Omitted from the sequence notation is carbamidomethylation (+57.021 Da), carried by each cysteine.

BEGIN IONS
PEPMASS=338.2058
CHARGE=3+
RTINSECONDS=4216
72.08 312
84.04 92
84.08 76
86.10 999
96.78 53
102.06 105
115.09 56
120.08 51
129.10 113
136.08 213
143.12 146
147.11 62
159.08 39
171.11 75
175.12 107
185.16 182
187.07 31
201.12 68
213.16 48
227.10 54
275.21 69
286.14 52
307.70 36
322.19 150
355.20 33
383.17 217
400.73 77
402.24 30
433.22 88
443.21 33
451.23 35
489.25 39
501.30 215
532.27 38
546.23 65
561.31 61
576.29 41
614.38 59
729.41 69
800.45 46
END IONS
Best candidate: IVADLPEKK [0.99]
Modified residues: none; Formula: C46H81N11O14; Monoisotopic mass: 1011.5964 Da; Share of listed intensity explained: 69%; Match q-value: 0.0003; Residues the ladder does not order: I1-V2, P6-E7
Fragment ions:
y1 147.11
y2 275.21
y4 501.30
y5 614.38
y5²⁺ 307.70
y6 729.41
y7 800.45
y7²⁺ 400.73
b2 213.16
y1-H2O 129.10
a2 185.16
int. VA-CO 143.12
int. AD-CO 159.08
int. VA 171.11
int. AD 187.07
int. PE 227.10
int. VAD 286.14
int. PEK 355.20
immonium V 72.08
immonium E-H2O 84.04
immonium K-NH3 84.08
immonium L/I 86.10
immonium E 102.06

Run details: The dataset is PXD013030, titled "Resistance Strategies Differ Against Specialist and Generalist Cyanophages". Recorded for this sample: organism: Synechococcus; treatment: cyanophage infection. Proteolytic enzyme: trypsin. Note that the data were acquired on Q Exactive with HCD fragmentation.